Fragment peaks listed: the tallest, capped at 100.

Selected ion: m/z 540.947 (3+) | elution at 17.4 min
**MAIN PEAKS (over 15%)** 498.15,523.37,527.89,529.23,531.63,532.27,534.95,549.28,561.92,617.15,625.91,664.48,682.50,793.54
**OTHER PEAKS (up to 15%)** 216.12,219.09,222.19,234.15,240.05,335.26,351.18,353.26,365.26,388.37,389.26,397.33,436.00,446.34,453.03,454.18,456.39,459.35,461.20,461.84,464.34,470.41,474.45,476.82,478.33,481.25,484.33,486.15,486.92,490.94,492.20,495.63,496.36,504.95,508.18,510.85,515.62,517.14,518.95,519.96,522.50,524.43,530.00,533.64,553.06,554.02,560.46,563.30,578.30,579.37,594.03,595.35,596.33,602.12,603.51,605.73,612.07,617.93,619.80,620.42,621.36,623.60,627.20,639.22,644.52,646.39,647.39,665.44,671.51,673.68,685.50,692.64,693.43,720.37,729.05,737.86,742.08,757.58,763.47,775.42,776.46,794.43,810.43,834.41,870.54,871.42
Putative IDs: {"EKLQNSKEDALMSK": 0.99}
Molecular formula: C67H117N19O25S
Cleavages seen: 11 of 13
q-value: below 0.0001
Source protein: DNA polymerase I (polA, A0A0H3K8Y7)
Precursor neutral mass: 1619.819 Da
Stretches of unproven order: S6-K7, S13-K14
Identified fragments: y2 = 234.15, y3 = 365.26, y4 = 478.33, y5 = 549.28, y6 = 664.48, y7 = 793.54, y9 2+ = 504.95, y10 2+ = 561.92, y11 2+ = 625.91, y12 2+ = 682.50, y13 3+ = 498.15, y5-NH3 = 532.27, b3-H2O = 353.26, b8-H2O 2+ = 470.41, b9-H2O 2+ = 527.89, b13-H2O 2+ = 729.05, y4 2+ or b2-H2O = 240.05, y6 isotope = 665.44, y7 isotope = 794.43

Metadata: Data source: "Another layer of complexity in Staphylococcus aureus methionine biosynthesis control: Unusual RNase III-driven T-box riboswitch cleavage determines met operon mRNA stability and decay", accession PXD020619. The sample under study is from Staphylococcus aureus subsp. aureus str. Newman. The sample was digested using trypsin. The data were collected using CID fragmentation. MS2 resolution: low (0.5 m/z tolerance).